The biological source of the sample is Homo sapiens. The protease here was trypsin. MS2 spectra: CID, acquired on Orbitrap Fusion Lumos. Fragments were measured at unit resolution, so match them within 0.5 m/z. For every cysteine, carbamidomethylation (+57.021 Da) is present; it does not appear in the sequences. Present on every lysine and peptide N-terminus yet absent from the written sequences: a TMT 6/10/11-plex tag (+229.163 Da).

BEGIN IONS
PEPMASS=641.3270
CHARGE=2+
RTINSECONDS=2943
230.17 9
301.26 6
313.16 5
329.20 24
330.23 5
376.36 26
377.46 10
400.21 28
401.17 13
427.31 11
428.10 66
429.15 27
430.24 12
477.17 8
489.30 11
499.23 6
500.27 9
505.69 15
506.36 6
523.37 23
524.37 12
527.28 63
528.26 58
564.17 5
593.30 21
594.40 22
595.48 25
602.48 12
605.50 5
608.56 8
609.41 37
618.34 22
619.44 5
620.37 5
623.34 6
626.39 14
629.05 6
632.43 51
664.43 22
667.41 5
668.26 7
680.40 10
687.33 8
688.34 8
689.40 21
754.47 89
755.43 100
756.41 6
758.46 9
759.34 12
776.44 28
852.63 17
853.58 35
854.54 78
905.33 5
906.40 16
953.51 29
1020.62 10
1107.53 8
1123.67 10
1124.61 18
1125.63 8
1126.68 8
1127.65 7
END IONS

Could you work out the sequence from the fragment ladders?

The precursor, m/z 641.3270 with charge state 2+, has neutral mass 1280.639 Da.

y ladder as read from the C-terminus, with water plus a proton (19.018) as the base:
y ion 506.36: +487.34 = an unread stretch
y ion 593.30: +86.94 = S
y ion 664.43: +71.13 = A
y ion 953.51: +289.08 = a gap that may be C(+57.02) + E (this step gives no order)
From the last y ion up to MH+: 328.14 = V with the terminal +229.16

With a proton (1.007) as the starting point, the b ladder from the N-terminus reads:
b1 329.20: +328.19 = V with the terminal +229.16
b2 489.30: +160.10 = C(+57.02)
b3 618.34: +129.04 = E
b4 689.40: +71.06 = A
b5 776.44: +87.04 = S
b7 1020.62: +244.18 = a gap that may be D + E, or F + P, or L/I + M, or M(+15.99) + P (this step gives no order)
b8 1107.53: +86.91 = S
Delta (MH+ - H2O - last b): 156.11 = R

What the steps support is VCEAS[244.18]SR; they leave the rest open.

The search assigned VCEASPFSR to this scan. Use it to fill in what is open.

PF accounts for the 244.18 gap (calc. 244.121).
Total: 1280.639 Da calculated, 1280.639 Da from the precursor.

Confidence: confident
Interpreted peaks: a1 (301.26) | b1 (329.20) | y8²⁺ (477.17) | b2 (489.30) | y4 (506.36) | y5 (593.30) | b3 (618.34) | b3 iso1 (619.44) | precursor-H2O²⁺ (632.43) | y6 (664.43) | b4 (689.40) | b5-H2O (758.46) | b5 (776.44) | y8 (953.51) | b7 (1020.62) | b8 (1107.53)